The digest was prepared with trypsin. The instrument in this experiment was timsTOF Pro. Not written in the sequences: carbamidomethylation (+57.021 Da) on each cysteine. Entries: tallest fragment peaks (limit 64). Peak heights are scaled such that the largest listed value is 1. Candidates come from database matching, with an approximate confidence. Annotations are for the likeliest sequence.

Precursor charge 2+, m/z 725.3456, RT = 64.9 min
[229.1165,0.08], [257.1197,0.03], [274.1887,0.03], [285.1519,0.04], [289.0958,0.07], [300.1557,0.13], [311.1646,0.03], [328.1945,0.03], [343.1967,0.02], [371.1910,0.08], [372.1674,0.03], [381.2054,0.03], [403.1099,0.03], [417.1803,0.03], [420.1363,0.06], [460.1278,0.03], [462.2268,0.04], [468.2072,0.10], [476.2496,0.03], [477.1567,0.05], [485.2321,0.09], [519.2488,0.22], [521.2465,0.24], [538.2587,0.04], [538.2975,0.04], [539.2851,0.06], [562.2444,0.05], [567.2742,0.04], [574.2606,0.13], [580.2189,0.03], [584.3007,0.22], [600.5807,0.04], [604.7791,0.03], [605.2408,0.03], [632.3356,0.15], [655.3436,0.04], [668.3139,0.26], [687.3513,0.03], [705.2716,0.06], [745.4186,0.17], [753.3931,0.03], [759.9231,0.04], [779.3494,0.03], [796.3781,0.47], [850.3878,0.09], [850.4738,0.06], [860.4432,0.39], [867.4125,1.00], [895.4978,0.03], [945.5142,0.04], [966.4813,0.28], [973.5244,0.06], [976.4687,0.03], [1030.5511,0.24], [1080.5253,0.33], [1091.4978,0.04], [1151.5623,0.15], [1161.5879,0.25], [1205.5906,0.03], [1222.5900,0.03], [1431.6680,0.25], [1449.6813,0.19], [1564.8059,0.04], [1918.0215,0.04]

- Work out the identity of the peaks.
  462.2268 (y(4)), 519.2488 (y(5) +G), 632.3356 (y(6) +L), 745.4186 (y(7) +L), 860.4432 (y(8) +D), 973.5244 (y(9) +L), 1030.5511 (y(10) +G), 1161.5879 (y(11) +M), 289.0958 (b(2) +CQ), 420.1363 (b(3) +M), 477.1567 (b(4) +G), 705.2716 (b(6) +LD), 403.1099 (b(3)-NH3), 460.1278 (b(4)-NH3), 1449.6813 (parent), 417.1803 (internal MGLD)

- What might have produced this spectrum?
  1. CQMGLDLLGSAER, very high

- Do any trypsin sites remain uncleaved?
  There are none.

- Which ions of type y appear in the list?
  y4, y5, y6, y7, y8, y9, y10 and y11.

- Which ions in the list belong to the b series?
  b2, b3, b4 and b6.